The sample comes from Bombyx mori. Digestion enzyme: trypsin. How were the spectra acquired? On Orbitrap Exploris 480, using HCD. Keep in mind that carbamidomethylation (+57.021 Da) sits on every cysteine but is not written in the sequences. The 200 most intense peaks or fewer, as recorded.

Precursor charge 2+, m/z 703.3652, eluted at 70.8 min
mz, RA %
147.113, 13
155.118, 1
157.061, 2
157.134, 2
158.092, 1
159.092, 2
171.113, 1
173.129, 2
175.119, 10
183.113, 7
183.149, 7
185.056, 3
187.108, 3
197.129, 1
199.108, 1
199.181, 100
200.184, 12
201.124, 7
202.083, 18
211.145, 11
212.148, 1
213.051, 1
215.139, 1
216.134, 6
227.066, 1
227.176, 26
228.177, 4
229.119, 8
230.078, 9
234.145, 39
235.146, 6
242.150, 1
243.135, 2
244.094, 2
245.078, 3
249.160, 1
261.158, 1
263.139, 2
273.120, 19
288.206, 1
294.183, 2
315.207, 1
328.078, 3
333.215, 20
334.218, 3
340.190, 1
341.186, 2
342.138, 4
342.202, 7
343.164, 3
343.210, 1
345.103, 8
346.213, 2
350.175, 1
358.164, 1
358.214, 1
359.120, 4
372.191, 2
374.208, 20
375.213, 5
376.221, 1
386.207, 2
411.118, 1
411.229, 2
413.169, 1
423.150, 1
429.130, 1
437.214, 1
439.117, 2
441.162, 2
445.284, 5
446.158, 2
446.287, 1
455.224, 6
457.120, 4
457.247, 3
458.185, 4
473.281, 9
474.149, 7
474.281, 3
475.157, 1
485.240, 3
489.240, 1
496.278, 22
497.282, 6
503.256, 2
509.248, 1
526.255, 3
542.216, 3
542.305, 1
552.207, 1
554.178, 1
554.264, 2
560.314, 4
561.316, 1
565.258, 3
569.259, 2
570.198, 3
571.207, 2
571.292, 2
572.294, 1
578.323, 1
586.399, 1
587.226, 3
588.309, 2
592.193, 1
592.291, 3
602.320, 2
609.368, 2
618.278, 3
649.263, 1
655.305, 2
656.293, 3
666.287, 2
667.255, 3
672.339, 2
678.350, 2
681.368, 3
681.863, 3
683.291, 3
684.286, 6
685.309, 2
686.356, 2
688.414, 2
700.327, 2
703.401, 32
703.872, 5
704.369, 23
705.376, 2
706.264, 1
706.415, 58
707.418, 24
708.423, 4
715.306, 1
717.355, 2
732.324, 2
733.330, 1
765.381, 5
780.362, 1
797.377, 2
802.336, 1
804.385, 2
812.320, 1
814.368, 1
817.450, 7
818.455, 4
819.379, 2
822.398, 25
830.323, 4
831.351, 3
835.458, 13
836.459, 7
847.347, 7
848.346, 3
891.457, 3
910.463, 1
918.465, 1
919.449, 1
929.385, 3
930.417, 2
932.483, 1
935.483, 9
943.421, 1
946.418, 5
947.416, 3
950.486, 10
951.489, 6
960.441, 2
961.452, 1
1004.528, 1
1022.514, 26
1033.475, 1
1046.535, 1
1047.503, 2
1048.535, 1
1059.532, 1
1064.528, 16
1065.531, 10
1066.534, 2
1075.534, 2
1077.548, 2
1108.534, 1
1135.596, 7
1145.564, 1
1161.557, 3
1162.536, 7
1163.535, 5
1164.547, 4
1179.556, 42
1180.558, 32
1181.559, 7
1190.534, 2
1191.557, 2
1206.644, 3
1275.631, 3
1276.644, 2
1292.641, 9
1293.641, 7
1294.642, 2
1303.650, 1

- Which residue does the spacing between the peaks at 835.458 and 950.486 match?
  Peak-to-peak difference 115.028; matches aspartate (D), residue mass 115.027.

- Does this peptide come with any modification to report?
  None to report.

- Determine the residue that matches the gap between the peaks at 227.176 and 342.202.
  The residue mass of aspartate (D) is 115.027, which matches the gap of 115.026.

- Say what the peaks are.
  147.113 → y1+
183.149 → internal PL-CO
187.108 → internal VS
199.181 → a2+
200.184 → a2+ iso1
201.124 → internal LD-CO
211.145 → internal PL
212.148 → internal PL iso1
216.134 → y2-H2O+
227.066 → internal DE-H2O
227.176 → b2+
228.177 → b2+ iso1
229.119 → internal LD
230.078 → internal DN
234.145 → y2+
235.146 → internal YV-CO
245.078 → internal DE
263.139 → internal YV
315.207 → y3-H2O+
333.215 → y3+
334.218 → y3+ iso1
340.190 → internal EPL
342.202 → b3+
343.164 → internal LDN
345.103 → internal DND
350.175 → internal YVS
359.120 → internal NDE
374.208 → internal PLY
375.213 → internal PLY iso1
473.281 → internal PLYV
474.149 → internal DNDE
474.281 → internal PLYV iso1
475.157 → internal DNDE iso1
496.278 → y4+
497.282 → y4+ iso1
609.368 → y5+
683.291 → b6-NH3+
706.415 → y6+
707.418 → y6+ iso1
708.423 → y6+ iso2
797.377 → b7+
817.450 → y7-H2O+
818.455 → y7-H2O+ iso1
835.458 → y7+
836.459 → y7+ iso1
932.483 → y8-H2O+
950.486 → y8+
951.489 → y8+ iso1
1047.503 → y9-NH3+
1064.528 → y9+
1065.531 → y9+ iso1
1066.534 → y9+ iso2
1162.536 → y10-NH3+
1163.535 → y10-NH3+ iso1
1164.547 → y10-NH3+ iso2
1179.556 → y10+
1180.558 → y10+ iso1
1181.559 → y10+ iso2
1292.641 → y11+
1293.641 → y11+ iso1
1294.642 → y11+ iso2

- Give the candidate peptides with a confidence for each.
  ILDNDEPLYVSK
Match confidence: very strong, 99%
Another precursor seems to contribute: SNALSIGSITSSDR, charge 2, m/z 704.36; its peaks: y1+ 175.119, b2+ 202.083, b3+ 273.120, b4+ 386.207, y5+ 565.258, y7+ 765.381, y8+ 822.398, y9+ 935.483, y10+ 1022.514, y11+ 1135.596